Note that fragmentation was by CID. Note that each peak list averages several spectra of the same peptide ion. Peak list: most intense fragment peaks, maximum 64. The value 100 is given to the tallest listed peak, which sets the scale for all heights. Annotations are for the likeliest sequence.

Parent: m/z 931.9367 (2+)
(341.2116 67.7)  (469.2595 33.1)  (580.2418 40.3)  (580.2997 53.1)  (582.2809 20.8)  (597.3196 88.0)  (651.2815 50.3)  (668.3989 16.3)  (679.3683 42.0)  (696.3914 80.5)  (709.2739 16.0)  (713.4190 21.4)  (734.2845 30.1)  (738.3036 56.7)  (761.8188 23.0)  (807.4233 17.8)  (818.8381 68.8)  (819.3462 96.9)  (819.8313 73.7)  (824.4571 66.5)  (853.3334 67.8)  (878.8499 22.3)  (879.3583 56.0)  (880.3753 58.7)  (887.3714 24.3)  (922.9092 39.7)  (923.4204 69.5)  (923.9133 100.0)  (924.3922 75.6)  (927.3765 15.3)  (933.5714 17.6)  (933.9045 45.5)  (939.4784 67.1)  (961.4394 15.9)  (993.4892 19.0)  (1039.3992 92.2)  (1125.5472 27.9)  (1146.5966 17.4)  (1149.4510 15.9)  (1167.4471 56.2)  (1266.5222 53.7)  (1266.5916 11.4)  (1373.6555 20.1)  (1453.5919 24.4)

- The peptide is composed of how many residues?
  Number of residues: 18.

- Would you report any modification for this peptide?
  Yes. To be listed: carbamidomethylation on C17.

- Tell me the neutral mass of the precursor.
  1861.859 Da [(m/z − 1.00728) × 2].

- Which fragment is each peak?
  341.2116 is b3 | 469.2595 is b5 | 580.2418 is y5 | 580.2997 is b6-NH3 | 597.3196 is b6 | 651.2815 is y6 | 668.3989 is a7 | 679.3683 is b7-NH3 | 696.3914 is b7 | 738.3036 is y7 | 761.8188 is y15^2+ | 807.4233 is b8-NH3 | 818.8381 is y16^2+ | 819.3462 is y16^2+ M+1 | 824.4571 is b8 | 853.3334 is y8 | 922.9092 is precursor-H2O^2+ | 923.4204 is precursor-NH3^2+ | 923.9133 is precursor-NH3^2+ M+1 | 924.3922 is y9 | 939.4784 is b9 | 993.4892 is b10-NH3 | 1039.3992 is y10 | 1125.5472 is b11 | 1149.4510 is y11-H2O | 1167.4471 is y11 | 1266.5222 is y12 | 1266.5916 is b13-NH3

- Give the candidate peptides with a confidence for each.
  - LLNAGQVQDADSASGTC[+57.0215]R (confidence 0.99)

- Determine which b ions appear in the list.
  b3, b5, b6, b7, b8, b9 and b11.

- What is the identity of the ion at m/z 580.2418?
  Identity of m/z 580.2418: y5 - the last 5 residues (SGTCR), charge 1+.

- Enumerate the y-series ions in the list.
  y5, y6, y7, y8, y9, y10, y11, y12, y15 and y16.